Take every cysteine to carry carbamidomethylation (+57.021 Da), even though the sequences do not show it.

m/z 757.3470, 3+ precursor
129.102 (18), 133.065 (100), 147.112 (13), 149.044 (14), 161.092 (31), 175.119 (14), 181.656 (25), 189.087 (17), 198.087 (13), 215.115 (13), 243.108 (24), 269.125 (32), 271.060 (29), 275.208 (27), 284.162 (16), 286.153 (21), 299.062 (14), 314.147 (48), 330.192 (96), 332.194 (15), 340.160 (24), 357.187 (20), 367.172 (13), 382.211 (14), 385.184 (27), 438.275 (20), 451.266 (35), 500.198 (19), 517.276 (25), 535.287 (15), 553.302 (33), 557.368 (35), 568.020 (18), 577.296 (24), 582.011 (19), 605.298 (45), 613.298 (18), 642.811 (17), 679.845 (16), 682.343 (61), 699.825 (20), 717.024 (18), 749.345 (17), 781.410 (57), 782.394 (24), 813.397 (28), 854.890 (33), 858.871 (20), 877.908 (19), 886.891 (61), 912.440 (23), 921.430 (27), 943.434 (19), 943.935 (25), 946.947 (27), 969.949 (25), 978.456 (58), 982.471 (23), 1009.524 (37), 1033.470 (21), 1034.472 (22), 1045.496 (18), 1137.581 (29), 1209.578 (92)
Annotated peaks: {"147.11": "y1 +K", "332.19": "y4 +GGA", "517.28": "y6 +GQ", "782.39": "y8 +HQ", "1209.58": "y13", "605.30": "y13 2+", "886.89": "y20 2+", "943.43": "y21 2+ +L", "243.11": "b4", "314.15": "b5 +A", "385.18": "b6 +A", "129.10": "y1-H2O", "854.89": "y20-CH4SO 2+", "1034.47": "y24-NH3 2+", "367.17": "b6-H2O", "215.12": "a4", "286.15": "a5", "357.19": "a6", "943.94": "y21 2+ isotope"}
Putative peptide: AGGGAALGGGGM[+15.9949]GMPMGAAHQGQGGAK (weak, 50%); AGGGAALGGGGMGM[+15.9949]PMGAAHQGQGGAK (weak, 40%)
Localization is not certain.
Organism: Mycobacterium tuberculosis
Precursor neutral mass: 2269.019 Da
Another precursor seems to contribute: TSQNSELNNM[+15.9949]QDLVEDYKK, 3+, precursor 758.02. Ions: b2 189.09, y2 275.21, y3 438.28, y4 553.30, y5 682.34, y6 781.41, y8 1009.52, y9 1137.58

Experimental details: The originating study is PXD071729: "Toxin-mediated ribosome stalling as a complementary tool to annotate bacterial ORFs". Source organism: Mycobacterium tuberculosis H37Rv. The proteins underwent trypsin digestion. Instrument | Orbitrap Eclipse.